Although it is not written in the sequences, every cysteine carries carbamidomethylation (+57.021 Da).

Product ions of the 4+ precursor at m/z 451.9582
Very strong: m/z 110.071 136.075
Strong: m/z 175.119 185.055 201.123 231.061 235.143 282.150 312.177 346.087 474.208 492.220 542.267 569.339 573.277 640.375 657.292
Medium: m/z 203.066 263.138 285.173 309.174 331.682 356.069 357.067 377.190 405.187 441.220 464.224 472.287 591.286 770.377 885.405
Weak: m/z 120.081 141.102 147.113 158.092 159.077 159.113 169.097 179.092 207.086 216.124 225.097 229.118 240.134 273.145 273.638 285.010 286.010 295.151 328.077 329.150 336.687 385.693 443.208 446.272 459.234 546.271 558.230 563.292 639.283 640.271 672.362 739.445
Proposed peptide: N[Ammonia-loss]GLHSVVDDDLDTEHR - leaning
Ion assignments:
| m/z | ion |
|---|---|
| 110.071 | imm. H |
| 158.092 | y1-NH3 |
| 175.119 | y1 |
| 201.123 | internal DL-CO |
| 203.066 | internal DD-CO |
| 207.086 | internal HS-H2O |
| 225.097 | internal HS |
| 229.118 | internal DL |
| 231.061 | internal DD |
| 240.134 | a3 |
| 295.151 | y2-NH3 |
| 312.177 | y2 |
| 329.150 | y5++ |
| 346.087 | internal DDD |
| 377.190 | a4 |
| 385.693 | y6++ |
| 405.187 | b4 |
| 441.220 | y3 |
| 443.208 | y7++ |
| 464.224 | a5 |
| 474.208 | b5-H2O |
| 492.220 | b5 |
| 542.267 | y4 |
| 558.230 | y9++ |
| 563.292 | a6 |
| 573.277 | b6-H2O |
| 591.286 | b6 |
| 639.283 | y5-H2O |
| 640.271 | y5-NH3 |
| 657.292 | y5 |
| 770.377 | y6 |
| 885.405 | y7 |

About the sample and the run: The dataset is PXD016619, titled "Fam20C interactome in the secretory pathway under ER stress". The sample material stems from Homo sapiens. Anti-FLAG immunoprecipitation from HepG2 lysates, SDS-PAGE, in-gel trypsin digestion; nano-LC on C18 column, Q Exactive, data-dependent top-20 HCD, positive mode. Sample details: strain: HepG2; material: cells; genotype: FLAG-tagged Fam20C overexpression; extract: anti-FLAG immunoprecipitation, in-gel digest. The protein sample was treated with trypsin for digestion. Setup: Q Exactive, HCD.